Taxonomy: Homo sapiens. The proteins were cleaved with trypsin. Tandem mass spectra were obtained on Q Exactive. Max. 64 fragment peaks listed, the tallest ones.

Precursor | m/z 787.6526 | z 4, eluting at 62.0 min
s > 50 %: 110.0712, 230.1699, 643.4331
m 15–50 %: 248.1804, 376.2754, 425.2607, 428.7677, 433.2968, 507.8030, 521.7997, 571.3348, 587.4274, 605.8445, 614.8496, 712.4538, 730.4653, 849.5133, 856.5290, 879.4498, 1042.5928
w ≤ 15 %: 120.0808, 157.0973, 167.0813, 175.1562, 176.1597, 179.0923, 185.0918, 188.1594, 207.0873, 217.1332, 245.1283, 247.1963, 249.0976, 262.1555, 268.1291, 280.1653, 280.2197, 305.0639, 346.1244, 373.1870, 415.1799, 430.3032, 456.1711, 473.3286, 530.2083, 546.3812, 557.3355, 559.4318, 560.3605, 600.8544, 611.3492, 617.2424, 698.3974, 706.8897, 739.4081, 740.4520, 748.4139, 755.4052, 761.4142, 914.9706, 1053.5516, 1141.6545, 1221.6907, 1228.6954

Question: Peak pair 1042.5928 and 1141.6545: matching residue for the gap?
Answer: The observed gap, 99.0617, agrees with the residue mass of valine (V), 99.0684.

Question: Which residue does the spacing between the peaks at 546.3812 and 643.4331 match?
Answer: A difference of 97.0519 is observed; it matches proline (P), residue mass 97.0528.

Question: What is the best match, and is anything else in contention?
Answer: [TMT6plex]-K[TMT6plex]PGDGEVSPSTEDAPFQHS[Phospho]PLGK[TMT6plex]
Assignment confidence: high, 99%

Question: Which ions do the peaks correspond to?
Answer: 376.2754 = y1, 433.2968 = y2, 546.3812 = y3, 643.4331 = y4, 587.4274 = b1, 856.5290 = b4, 428.7677 = b4²⁺, 1042.5928 = b6, 521.7997 = b6²⁺, 1141.6545 = b7, 571.3348 = b7²⁺, 1228.6954 = b8, 614.8496 = b8²⁺, 706.8897 = b10²⁺, 879.4498 = b13²⁺, 914.9706 = b14²⁺, 712.4538 = y5-H3PO4, 849.5133 = y6-H3PO4, 425.2607 = y6-H3PO4²⁺, 1221.6907 = y9-H3PO4, 611.3492 = y9-H3PO4²⁺, 605.8445 = b8-H2O²⁺, 748.4139 = b11-H2O²⁺, 559.4318 = a1, 157.0973 = internal SP-CO, 167.0813 = internal SP-H2O, 185.0918 = internal SP, 217.1332 = internal PF-CO, 245.1283 = internal PF, 305.0639 = internal HS[Phospho], 346.1244 = internal TED, 373.1870 = internal PFQ, 415.1799 = internal PSTE, 456.1711 = internal PGDGE, 530.2083 = internal PSTED, 110.0712 = imm H, 120.0808 = imm F, 230.1699 = cleaved tag